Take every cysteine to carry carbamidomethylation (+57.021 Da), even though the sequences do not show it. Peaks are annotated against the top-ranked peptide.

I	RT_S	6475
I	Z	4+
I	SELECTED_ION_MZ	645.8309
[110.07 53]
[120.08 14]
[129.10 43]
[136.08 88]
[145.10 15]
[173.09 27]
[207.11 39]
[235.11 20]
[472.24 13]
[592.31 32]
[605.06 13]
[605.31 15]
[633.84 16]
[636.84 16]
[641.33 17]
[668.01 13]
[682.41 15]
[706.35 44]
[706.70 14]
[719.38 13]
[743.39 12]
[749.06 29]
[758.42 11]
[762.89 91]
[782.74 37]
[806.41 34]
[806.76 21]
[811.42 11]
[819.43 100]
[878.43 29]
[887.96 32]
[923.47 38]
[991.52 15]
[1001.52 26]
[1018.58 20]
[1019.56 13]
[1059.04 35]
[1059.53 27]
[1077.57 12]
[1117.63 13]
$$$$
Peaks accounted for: [(605.31, "y5"), (706.35, "y11²⁺"), (762.89, "y12²⁺"), (819.43, "y13²⁺"), (887.96, "y14²⁺"), (592.31, "y14³⁺"), (923.47, "y15²⁺"), (1001.52, "y17²⁺"), (668.01, "y17³⁺"), (1059.04, "y18²⁺"), (749.06, "y19³⁺"), (782.74, "y20³⁺"), (605.06, "y21⁴⁺"), (235.11, "b2"), (806.41, "b8"), (472.24, "b9²⁺"), (207.11, "a2"), (641.33, "p-H2O⁴⁺"), (145.10, "internal-AT-CO"), (173.09, "internal-AT"), (110.07, "imm H"), (120.08, "imm F"), (136.08, "imm Y")]
ID: YATKDGVAHLLNRFNFQNTNTR, fairly high, 90%
PTMs: none
Elemental formula: C113H174N36O34
Calculated monoisotopic mass: 2579.2993 Da
Precursor mass error: -1.9 ppm
Share of listed intensity explained: 73%
Bonds covered: 11 of 21
Observed mass: 2579.294 Da

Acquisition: Sample source (organism): Saccharomyces cerevisiae. Experimental condition: material: mitochondria. Digestion was done with trypsin. These spectra were measured on Orbitrap Exploris 480.